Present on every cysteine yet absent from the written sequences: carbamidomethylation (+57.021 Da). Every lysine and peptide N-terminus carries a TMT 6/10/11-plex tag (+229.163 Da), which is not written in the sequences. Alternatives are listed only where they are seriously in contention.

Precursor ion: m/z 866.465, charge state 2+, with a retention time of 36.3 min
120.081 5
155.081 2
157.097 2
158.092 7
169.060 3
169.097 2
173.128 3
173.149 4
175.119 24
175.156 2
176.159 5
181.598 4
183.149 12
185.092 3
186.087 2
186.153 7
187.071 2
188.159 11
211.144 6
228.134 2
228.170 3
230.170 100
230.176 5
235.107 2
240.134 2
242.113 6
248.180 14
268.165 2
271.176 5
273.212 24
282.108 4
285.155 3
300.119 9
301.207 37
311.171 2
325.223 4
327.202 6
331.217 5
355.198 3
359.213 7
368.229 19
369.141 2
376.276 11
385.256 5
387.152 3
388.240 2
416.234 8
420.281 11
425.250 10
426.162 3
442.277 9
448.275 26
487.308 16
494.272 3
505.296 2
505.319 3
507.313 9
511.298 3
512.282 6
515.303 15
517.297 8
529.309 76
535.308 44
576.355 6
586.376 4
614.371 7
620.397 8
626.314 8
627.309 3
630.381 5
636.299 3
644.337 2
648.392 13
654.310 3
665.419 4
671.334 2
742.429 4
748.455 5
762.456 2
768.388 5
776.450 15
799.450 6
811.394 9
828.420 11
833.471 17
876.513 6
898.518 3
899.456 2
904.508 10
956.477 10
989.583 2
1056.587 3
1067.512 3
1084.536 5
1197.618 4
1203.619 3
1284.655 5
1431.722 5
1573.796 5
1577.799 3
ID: AFSIQGAPSDSGPLR - 0.99
Modifications: only the fixed ones; Molecular formula: C73[13C]4H123N20[15N]O24; Monoisotopic mass: 1730.9154 Da; Share of listed intensity explained: 73%; Bonds covered: 12 of 14; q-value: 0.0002; Measured neutral mass: 1730.915 Da
Assignments:
* 120.081 = imm F
* 155.081 = internal GP
* 157.097 = internal PS-28
* 158.092 = y1-17
* 169.097 = internal AP
* 175.119 = y1
* 183.149 = internal PL-28
* 185.092 = internal PS
* 186.087 = internal QG
* 211.144 = internal PL
* 230.170 = intact tag
* 235.107 = internal FS
* 242.113 = internal SGP
* 268.165 = internal GPL
* 271.176 = y2-17
* 273.212 = a1
* 282.108 = internal PSD-18
* 300.119 = internal PSD
* 301.207 = b1
* 355.198 = internal SGPL
* 368.229 = y3-17
* 385.256 = y3
* 387.152 = internal PSDS
* 420.281 = a2
* 425.250 = y4-17
* 442.277 = y4
* 448.275 = b2
* 507.313 = a3
* 511.298 = y5-18
* 512.282 = y5-17
* 517.297 = b3-18
* 529.309 = y5
* 535.308 = b3
* 620.397 = a4
* 627.309 = y6-17
* 630.381 = b4-18
* 644.337 = y6
* 648.392 = b4
* 748.455 = a5
* 776.450 = b5
* 811.394 = y8-17
* 828.420 = y8
* 833.471 = b6
* 876.513 = a7
* 899.456 = y9
* 904.508 = b7
* 956.477 = y10
* 1067.512 = y11-17
* 1084.536 = y11
* 1197.618 = y12
* 1203.619 = b10
* 1284.655 = y13
* 1431.722 = y14

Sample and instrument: The sample was obtained from Rattus norvegicus. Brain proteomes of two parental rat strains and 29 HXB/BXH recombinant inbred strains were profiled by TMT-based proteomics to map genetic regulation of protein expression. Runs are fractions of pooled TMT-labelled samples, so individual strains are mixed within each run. Protease for the digest: trypsin. The instrument was Orbitrap Fusion, and the fragmentation method was HCD.